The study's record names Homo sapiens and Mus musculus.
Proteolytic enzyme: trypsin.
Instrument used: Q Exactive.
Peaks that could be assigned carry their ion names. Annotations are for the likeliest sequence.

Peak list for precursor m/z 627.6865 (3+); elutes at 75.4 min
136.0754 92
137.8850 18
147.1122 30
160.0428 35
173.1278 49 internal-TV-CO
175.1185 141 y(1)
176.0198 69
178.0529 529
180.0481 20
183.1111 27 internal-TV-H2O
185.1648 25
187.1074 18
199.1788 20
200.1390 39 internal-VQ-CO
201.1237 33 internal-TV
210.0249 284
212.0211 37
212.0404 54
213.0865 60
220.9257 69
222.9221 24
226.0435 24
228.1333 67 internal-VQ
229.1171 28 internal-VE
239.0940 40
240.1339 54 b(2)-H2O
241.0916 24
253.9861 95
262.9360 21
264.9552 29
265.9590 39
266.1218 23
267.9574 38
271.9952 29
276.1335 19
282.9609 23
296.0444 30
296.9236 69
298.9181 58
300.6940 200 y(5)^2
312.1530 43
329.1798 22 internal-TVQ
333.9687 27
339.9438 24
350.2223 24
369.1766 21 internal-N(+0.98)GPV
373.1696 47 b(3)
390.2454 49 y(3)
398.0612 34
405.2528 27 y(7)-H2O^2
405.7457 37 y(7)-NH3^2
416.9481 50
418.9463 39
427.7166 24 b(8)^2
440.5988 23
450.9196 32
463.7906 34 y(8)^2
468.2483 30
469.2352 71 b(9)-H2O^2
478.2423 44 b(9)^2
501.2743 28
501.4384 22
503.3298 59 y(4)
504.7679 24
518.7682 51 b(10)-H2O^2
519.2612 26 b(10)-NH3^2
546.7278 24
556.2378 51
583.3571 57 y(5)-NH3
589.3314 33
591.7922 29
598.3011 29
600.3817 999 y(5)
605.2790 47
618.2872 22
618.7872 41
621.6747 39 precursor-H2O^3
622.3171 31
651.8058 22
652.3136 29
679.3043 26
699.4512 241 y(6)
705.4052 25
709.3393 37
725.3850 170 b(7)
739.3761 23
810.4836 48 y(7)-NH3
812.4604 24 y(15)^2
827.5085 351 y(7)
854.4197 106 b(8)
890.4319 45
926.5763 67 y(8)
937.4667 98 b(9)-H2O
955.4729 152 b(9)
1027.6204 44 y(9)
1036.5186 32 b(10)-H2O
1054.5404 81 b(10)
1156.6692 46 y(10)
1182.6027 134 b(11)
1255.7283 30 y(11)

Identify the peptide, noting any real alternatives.
1. KEN(+0.98)GPVVETVQVPLSKR, probability 0.99